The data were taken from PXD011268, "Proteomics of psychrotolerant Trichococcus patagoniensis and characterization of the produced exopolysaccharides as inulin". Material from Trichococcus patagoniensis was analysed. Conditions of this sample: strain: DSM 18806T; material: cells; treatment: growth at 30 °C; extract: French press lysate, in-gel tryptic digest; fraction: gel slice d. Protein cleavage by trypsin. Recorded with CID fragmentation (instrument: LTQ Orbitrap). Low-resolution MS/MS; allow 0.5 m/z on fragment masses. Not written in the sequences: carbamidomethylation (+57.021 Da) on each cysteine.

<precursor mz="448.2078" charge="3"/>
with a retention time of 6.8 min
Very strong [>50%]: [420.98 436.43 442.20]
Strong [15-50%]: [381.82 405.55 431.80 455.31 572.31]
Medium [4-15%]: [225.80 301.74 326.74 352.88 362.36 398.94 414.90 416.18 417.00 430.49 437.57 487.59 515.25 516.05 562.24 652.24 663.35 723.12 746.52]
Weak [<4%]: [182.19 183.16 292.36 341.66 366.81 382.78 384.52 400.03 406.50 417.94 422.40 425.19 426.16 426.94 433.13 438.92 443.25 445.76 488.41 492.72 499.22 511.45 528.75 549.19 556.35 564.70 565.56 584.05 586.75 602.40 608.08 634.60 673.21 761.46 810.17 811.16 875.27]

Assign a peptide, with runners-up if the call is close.
QASM(+15.99)VSASDM(+15.99)KR
P(correct): 0.99

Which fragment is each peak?
225.80 y3^2+; 362.36 y6^2+; 381.82 y10^3+; 405.55 y7^2+ or y11^3+; 416.18 b4-H2O; 442.20 precursor-H2O^3+; 455.31 y8^2+; 515.25 b5-H2O; 528.75 y9^2+; 572.31 y10^2+; 652.24 y5; 723.12 y6

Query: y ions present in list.
y3, y5, y6, y8, y9 and y10.